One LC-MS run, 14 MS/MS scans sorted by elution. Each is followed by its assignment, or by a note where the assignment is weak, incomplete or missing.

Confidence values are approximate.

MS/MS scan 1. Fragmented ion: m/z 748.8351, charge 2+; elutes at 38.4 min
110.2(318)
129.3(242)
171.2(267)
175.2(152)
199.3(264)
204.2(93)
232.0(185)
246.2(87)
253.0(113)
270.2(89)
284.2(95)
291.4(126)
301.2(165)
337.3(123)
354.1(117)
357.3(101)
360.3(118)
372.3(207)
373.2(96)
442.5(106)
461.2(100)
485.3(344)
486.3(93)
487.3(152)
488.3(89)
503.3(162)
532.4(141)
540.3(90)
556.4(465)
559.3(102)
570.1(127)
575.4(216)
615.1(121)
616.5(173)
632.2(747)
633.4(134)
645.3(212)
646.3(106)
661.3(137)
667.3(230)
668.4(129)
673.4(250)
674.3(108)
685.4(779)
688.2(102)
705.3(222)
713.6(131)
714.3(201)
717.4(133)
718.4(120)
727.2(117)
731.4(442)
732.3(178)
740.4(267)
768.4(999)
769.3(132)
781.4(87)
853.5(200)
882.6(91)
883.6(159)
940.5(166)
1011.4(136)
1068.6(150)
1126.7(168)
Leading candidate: AYHDETLPQESGK plus a sodium ion in place of a proton (+21.982 Da), site not determined (probable, 90%)
Fragment annotation: 110.2 (imm. H) | 204.2 (y2) | 291.4 (y3) | 354.1 (b3-H2O) | 372.3 (b3) | 442.5 (y4) | 487.3 (b4) | 616.5 (b5) | 632.2 (y11^2) | 667.3 (y6) | 668.4 (y6 13C) | 713.6 (y12^2) | 717.4 (b6)

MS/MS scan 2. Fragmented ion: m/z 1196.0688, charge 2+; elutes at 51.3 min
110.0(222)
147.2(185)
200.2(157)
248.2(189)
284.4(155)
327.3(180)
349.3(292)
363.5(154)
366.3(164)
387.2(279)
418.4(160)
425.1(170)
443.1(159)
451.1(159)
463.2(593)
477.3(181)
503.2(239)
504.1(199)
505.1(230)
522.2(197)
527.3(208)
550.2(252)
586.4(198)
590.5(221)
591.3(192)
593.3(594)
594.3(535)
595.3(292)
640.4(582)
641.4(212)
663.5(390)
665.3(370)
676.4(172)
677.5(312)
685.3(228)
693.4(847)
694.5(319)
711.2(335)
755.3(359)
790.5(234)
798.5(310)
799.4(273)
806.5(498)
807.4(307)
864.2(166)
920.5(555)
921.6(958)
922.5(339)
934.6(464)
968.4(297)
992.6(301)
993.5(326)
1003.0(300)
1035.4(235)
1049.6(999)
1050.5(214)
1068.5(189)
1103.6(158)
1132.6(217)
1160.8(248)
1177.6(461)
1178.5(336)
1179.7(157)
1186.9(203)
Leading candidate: unassigned

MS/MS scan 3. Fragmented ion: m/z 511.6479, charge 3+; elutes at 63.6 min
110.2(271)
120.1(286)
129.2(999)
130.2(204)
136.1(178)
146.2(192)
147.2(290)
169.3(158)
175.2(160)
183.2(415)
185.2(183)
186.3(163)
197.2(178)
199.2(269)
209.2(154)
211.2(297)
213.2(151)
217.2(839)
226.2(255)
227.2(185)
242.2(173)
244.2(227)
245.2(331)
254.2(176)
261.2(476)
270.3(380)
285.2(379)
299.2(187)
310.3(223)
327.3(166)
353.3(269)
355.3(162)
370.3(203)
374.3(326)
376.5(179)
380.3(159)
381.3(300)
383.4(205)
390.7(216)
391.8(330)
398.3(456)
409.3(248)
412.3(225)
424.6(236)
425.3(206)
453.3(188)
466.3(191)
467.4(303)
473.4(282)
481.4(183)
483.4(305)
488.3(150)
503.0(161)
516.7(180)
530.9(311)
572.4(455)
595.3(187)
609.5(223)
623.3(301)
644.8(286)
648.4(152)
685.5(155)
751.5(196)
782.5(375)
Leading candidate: [+26.0157]-AFAHGLKPIVVINK (likely, 75%)
Fragment annotation: 110.2 (imm. H) | 120.1 (imm. F) | 129.2 (y1-H2O) | 147.2 (y1) | 217.2 (a2) | 245.2 (b2) | 261.2 (y2) | 374.3 (y3) | 376.5 (b7^2) | 391.8 (y7^2) | 453.3 (b4) | 473.4 (y4) | 481.4 (b9^2) | 530.9 (b10^2) | 572.4 (y5) | 595.3 (a6) | 609.5 (y11^2) | 623.3 (b6) | 685.5 (y6) | 751.5 (b7) | 782.5 (y7)

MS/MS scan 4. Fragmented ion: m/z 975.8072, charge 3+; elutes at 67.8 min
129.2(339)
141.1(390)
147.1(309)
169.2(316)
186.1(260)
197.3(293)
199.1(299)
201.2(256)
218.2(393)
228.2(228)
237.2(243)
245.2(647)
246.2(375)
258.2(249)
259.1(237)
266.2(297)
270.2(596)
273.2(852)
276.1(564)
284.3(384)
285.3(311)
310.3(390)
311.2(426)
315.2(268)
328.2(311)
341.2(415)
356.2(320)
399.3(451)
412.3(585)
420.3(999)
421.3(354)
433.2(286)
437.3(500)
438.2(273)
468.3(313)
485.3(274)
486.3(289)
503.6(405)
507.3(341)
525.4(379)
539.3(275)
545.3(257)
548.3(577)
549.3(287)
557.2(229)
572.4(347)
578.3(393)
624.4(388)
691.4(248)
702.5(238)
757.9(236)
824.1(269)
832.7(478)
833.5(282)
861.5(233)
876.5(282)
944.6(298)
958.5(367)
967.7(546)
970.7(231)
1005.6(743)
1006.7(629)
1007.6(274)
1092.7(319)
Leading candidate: AC[+57.0215]EESAEGQVISPVN[+0.9840]FNSPGQVVIAGHK (possible, 45%); else AC[+57.0215]EESAEGQVISPVNFN[+0.9840]SPGQVVIAGHK (possible, 40%)
Fragment annotation for the first candidate: 147.1 (y1) | 266.2 (y2-H2O) | 284.3 (y2) | 341.2 (y3) | 412.3 (y4) | 507.3 (y5-H2O) | 525.4 (y5) | 624.4 (y6) | 824.1 (y16-H2O^2) | 876.5 (y17^2) | 1005.6 (y10) | 1092.7 (y11)

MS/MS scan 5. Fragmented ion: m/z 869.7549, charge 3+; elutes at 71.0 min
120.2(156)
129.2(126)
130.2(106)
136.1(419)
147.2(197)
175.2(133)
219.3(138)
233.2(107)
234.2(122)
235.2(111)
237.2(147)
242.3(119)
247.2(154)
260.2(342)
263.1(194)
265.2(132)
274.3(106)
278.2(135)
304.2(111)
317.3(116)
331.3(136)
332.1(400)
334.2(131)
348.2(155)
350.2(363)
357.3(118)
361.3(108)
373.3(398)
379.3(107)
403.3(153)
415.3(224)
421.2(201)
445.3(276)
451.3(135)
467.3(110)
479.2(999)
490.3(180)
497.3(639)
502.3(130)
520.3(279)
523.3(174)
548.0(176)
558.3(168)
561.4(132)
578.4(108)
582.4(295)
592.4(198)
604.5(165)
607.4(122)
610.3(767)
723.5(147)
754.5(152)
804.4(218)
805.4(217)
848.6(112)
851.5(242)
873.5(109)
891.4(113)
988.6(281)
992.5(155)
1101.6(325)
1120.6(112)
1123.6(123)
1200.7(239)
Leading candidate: FVGPGHSQGINLYLMTSPEYHMK isolated at M+1 (likely, 80%); else FVGPGHSQGLNLYLMTSPEYHMK isolated at M+1 (unlikely, 15%)
These differ only by I and L, which have the same mass.
Fragment annotation for the first candidate: 120.2 (imm. F) | 129.2 (y1-H2O) | 136.1 (imm. Y) | 147.2 (y1) | 219.3 (a2) | 247.2 (b2) | 260.2 (y2-H2O) | 278.2 (y2) | 304.2 (b3) | 373.3 (a4) | 415.3 (y3) | 548.0 (b11^2) | 578.4 (y4) | 604.5 (b12^2) | 804.4 (y6) | 873.5 (y7-H2O) | 891.4 (y7) | 992.5 (y8) | 1123.6 (y9)

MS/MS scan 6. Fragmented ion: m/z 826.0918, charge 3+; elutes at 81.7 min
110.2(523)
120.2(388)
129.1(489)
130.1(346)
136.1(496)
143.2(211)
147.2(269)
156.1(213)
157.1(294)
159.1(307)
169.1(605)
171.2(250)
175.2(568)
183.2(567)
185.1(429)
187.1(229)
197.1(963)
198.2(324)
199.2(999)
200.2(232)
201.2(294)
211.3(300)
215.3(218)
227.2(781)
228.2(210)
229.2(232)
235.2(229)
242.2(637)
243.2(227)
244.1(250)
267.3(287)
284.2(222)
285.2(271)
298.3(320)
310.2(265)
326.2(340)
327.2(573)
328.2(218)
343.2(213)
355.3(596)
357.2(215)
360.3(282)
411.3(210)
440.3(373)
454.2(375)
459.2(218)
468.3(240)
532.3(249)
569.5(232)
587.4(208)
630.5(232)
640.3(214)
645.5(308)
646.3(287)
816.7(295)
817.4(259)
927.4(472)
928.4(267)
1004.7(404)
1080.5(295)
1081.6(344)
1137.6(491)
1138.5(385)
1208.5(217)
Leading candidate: LLAGLPVEQWC[+57.0215]APIGGPEQHFR isolated at M+1 (probable, 90%)
Fragment annotation: 110.2 (imm. H) | 120.2 (imm. F) | 157.1 (y1-H2O) | 159.1 (imm. W) | 175.2 (y1) | 199.2 (a2) | 227.2 (b2) | 298.3 (b3) | 355.3 (b4) | 459.2 (y3) | 468.3 (b5) | 569.5 (y10^2) | 587.4 (y4) | 927.4 (y8) | 928.4 (y8 13C) | 1004.7 (y17^2) | 1080.5 (y19-H2O^2) | 1137.6 (y10) | 1138.5 (y10 13C) | 1208.5 (y11)

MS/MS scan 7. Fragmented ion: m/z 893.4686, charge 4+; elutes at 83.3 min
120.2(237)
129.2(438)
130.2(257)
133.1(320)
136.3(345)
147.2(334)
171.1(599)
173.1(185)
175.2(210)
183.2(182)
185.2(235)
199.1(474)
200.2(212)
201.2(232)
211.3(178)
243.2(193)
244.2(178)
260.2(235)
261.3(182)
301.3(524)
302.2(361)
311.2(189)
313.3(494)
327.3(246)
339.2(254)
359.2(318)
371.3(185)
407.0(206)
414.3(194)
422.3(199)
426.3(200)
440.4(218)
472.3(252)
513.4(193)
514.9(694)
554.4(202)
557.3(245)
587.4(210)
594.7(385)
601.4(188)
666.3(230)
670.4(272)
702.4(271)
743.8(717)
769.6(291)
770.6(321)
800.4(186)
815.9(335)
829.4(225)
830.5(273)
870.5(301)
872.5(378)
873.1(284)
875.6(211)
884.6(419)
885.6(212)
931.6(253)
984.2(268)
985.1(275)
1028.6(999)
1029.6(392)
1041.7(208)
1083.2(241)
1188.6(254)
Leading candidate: VVNLSLGFSHPVDHQLPAGITAEC[+57.0215]PTQTEIVLK (confident, 99%)
Fragment annotation: 120.2 (imm. F) | 129.2 (y1-H2O) | 147.2 (y1) | 171.1 (a2) | 199.1 (b2) | 243.2 (y2-NH3) | 260.2 (y2) | 301.3 (y5^2) | 313.3 (b3) | 359.2 (y3) | 426.3 (b4) | 472.3 (y4) | 513.4 (b5) | 514.9 (y9^2) | 601.4 (y5) | 666.3 (b7-NH3) | 702.4 (y6) | 815.9 (b15^2) | 830.5 (y7 or b8) | 872.5 (b16^2) | 931.6 (y8) | 985.1 (b19^2) | 1028.6 (y9) | 1029.6 (y9 13C) | 1041.7 (b20^2) | 1083.2 (b21-H2O^2) | 1188.6 (y10)

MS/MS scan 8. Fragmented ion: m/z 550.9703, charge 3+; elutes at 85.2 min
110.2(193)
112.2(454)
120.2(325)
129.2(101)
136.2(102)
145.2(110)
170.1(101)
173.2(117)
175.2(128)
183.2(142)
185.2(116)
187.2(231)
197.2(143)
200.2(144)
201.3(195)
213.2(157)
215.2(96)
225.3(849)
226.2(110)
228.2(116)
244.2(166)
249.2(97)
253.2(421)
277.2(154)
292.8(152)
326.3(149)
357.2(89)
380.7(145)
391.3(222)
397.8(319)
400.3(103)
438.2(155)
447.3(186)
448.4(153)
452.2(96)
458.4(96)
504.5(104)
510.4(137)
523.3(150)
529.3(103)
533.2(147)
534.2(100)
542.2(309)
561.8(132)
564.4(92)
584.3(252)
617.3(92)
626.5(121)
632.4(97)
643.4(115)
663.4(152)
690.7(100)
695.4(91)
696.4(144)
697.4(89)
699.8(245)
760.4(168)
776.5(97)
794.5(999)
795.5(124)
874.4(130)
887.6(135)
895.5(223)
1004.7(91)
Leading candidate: [+26.0157]-ILFENLTPLHANSR (probable, 85%)
Fragment annotation: 110.2 (imm. H) | 112.2 (a1) | 120.2 (imm. F) | 175.2 (y1) | 225.3 (a2) | 244.2 (y2-H2O) | 253.2 (b2) | 292.8 (y5^2) | 397.8 (y7^2) | 400.3 (b3) | 447.3 (y4) | 529.3 (b4) | 561.8 (y10^2) | 584.3 (y5) | 626.5 (y11^2) | 643.4 (b5) | 695.4 (b12^2) | 697.4 (y6) | 699.8 (y12^2) | 794.5 (y7) | 795.5 (y7 13C) | 895.5 (y8)

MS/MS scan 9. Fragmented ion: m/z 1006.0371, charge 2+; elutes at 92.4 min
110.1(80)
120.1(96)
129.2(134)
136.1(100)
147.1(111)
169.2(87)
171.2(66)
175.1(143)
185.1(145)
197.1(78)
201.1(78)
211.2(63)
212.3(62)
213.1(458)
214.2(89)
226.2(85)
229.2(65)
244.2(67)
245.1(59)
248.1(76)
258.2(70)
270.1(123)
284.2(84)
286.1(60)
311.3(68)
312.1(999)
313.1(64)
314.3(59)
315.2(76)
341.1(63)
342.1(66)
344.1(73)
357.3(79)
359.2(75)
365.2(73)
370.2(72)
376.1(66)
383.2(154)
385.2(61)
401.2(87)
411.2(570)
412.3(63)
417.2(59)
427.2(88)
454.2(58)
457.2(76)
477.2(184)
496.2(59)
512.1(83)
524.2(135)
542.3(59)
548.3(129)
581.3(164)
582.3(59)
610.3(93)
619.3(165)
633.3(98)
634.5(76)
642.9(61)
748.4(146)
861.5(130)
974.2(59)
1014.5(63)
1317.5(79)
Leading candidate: [+26.0157]-ADVVLGLDNNLLEAATQTK (probable, 90%)
Fragment annotation: 147.1 (y1) | 185.1 (a2) | 213.1 (b2) | 248.1 (y2) | 284.2 (a3) | 312.1 (b3) | 359.2 (y3-NH3) | 376.1 (y3) | 383.2 (a4) | 411.2 (b4) | 412.3 (b4 13C) | 477.2 (y4) | 496.2 (a5) | 524.2 (b5) | 548.3 (y5) | 581.3 (b6) | 582.3 (b6 13C) | 619.3 (y6) | 748.4 (y7) | 861.5 (y8) | 1317.5 (y12)

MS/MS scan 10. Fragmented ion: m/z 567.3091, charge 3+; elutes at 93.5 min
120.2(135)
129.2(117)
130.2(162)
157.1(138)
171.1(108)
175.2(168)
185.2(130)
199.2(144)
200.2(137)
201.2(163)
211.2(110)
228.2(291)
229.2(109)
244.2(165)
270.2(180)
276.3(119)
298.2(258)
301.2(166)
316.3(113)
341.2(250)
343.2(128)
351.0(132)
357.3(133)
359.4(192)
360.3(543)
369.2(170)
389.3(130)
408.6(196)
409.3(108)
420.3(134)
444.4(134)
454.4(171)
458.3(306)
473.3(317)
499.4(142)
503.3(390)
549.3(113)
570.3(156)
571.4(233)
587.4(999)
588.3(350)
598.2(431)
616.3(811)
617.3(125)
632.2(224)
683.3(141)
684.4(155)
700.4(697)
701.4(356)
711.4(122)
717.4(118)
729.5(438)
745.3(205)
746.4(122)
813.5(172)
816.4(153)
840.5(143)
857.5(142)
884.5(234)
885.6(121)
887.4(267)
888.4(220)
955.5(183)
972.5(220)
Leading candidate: VADW[+31.9898]QIAAILNIGQR (probable, 85%)
Fragment annotation: 157.1 (y1-H2O) | 171.1 (b2) | 175.2 (y1) | 360.3 (y3) | 408.6 (b7^2) | 444.4 (b8^2) | 473.3 (y4) | 570.3 (y5-NH3) | 587.4 (y5) | 588.3 (y5 13C) | 632.2 (b5) | 683.3 (y6-NH3) | 700.4 (y6) | 701.4 (y6 13C) | 745.3 (b6) | 746.4 (b6 13C) | 813.5 (y7) | 816.4 (b7) | 884.5 (y8) | 885.6 (y8 13C) | 887.4 (b8) | 955.5 (y9)

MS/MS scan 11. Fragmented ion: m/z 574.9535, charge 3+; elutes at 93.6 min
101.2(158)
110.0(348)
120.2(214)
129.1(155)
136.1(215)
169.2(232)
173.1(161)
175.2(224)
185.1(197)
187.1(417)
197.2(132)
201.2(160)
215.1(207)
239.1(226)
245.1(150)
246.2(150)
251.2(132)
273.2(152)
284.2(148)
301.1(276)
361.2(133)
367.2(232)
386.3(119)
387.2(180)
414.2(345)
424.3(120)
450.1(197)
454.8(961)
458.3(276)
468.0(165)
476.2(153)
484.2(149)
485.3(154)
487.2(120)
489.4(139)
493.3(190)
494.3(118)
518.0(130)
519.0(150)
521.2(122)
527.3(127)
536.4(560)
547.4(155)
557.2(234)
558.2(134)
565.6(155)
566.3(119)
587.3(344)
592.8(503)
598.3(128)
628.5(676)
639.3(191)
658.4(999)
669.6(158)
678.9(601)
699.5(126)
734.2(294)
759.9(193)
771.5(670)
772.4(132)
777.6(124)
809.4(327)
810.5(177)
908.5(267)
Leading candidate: SC[+47.9847]QTALYHIAEALVR (probable, 85%)
Fragment annotation: 110.0 (imm. H) | 136.1 (imm. Y) | 239.1 (b2) | 367.2 (b3) | 386.3 (y7^2) | 387.2 (y3) | 450.1 (b4-H2O) | 454.8 (y8^2) | 458.3 (y4) | 521.2 (b5-H2O) | 536.4 (y9^2) | 587.3 (y5) | 592.8 (y10^2) | 628.5 (y11^2) | 658.4 (y6) | 678.9 (y12^2) | 771.5 (y7) | 772.4 (y7 13C) | 908.5 (y8)

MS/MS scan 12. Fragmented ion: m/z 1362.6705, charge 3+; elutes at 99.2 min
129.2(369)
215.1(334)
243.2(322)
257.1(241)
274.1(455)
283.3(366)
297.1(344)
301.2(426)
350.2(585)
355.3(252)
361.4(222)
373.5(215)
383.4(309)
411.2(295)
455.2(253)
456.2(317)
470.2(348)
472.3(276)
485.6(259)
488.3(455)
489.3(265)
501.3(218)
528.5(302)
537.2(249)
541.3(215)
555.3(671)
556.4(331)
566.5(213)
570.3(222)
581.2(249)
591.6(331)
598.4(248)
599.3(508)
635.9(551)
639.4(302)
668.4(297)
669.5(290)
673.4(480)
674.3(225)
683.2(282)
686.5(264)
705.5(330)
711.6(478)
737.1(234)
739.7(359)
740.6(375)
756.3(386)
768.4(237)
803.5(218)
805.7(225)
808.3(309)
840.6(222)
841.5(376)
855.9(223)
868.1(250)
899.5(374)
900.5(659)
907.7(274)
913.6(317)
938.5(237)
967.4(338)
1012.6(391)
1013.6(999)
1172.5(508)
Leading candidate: TGDVDGKPAAGGMLLQVMPAQNAQAEDFDHLAMLTETIK isolated at M+2 (likely, 80%)
Fragment annotation: 129.2 (y1-H2O) | 274.1 (b3) | 355.3 (b4-H2O) | 361.4 (y3) | 470.2 (b5-H2O) | 472.3 (y4-H2O) | 485.6 (b11^2) | 488.3 (b5) | 591.6 (y5) | 635.9 (b14^2) | 673.4 (b7) | 674.3 (b7 13C) | 686.5 (y6-H2O) | 841.5 (b9) | 1172.5 (y21^2)

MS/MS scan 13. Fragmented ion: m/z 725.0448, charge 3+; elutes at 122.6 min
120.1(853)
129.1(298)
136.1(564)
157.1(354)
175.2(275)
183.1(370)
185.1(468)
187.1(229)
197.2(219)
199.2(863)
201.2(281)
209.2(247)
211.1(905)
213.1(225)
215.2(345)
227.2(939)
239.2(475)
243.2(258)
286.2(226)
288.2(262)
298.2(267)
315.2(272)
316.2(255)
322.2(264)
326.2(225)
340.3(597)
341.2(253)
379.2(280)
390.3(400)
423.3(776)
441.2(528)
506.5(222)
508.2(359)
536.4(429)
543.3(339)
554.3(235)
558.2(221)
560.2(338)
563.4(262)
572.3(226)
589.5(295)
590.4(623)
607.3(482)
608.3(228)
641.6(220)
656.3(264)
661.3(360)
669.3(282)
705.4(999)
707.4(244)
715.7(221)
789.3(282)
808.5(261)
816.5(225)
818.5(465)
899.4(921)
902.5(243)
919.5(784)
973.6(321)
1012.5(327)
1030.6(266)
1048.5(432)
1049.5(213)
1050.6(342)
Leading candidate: [+26.0157]-VTITLDDDLLETLDSLSQR (probable, 90%)
Fragment annotation: 157.1 (y1-H2O) | 175.2 (y1) | 199.2 (a2) | 209.2 (b2-H2O) | 227.2 (b2) | 286.2 (y2-NH3) | 322.2 (b3-H2O) | 340.3 (b3) | 390.3 (y3) | 423.3 (b4-H2O) | 441.2 (b4) | 536.4 (b5-H2O) | 554.3 (b5 or b10-H2O^2) | 563.4 (b10^2) | 572.3 (y5-H2O or y10-H2O^2) | 590.4 (y5) | 669.3 (b6 or b12-H2O^2) | 705.4 (y6) | 818.5 (y7) | 899.4 (b8) | 902.5 (y8-NH3) | 919.5 (y8) | 1012.5 (b9) | 1030.6 (y9-H2O) | 1048.5 (y9) | 1049.5 (y9 13C)

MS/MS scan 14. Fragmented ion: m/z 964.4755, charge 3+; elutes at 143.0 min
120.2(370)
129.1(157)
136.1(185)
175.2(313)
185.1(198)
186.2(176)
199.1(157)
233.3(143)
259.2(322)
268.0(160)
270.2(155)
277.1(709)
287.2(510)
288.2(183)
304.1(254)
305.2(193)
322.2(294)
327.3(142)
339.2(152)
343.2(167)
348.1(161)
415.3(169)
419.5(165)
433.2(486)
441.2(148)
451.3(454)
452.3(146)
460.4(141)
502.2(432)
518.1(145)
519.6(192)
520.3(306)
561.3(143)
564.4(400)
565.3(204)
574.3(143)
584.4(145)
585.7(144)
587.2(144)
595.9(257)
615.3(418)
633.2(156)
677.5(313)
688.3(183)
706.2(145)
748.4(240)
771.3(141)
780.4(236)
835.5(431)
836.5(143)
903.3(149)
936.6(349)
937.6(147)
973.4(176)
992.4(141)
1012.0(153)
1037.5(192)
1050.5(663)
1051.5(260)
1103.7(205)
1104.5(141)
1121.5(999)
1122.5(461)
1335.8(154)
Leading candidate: [+42.0106]-DFQSLM[+15.9949]AGETSFLATLANTSALLFER (probable, 85%)
Fragment annotation: 120.2 (imm. F) | 175.2 (y1) | 277.1 (a2) | 287.2 (b2-H2O or y2-NH3) | 304.1 (y2) | 339.2 (y5^2) | 415.3 (b3-H2O) | 433.2 (b3) | 451.3 (y3) | 452.3 (y3 13C) | 502.2 (b4-H2O) | 520.3 (b4) | 561.3 (y10^2) | 564.4 (y4) | 615.3 (b5-H2O) | 633.2 (b5) | 677.5 (y5) | 748.4 (y6) | 780.4 (b6) | 835.5 (y7) | 836.5 (y7 13C) | 936.6 (y8) | 937.6 (y8 13C) | 992.4 (y18^2) | 1037.5 (b9) | 1050.5 (y9) | 1051.5 (y9 13C) | 1103.7 (y10-H2O) | 1104.5 (y10-H2O 13C) | 1121.5 (y10) | 1122.5 (y10 13C) | 1335.8 (y12)

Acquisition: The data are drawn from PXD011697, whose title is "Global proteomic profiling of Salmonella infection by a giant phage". Recorded for this sample: organism: Salmonella enterica serovar Typhimurium; material: cells; medium: M9CA medium with glucose. Peptides were produced with trypsin as the protease. For these measurements the instrument was Orbitrap Fusion Lumos. The fragment scans are low resolution (about ±0.5 m/z).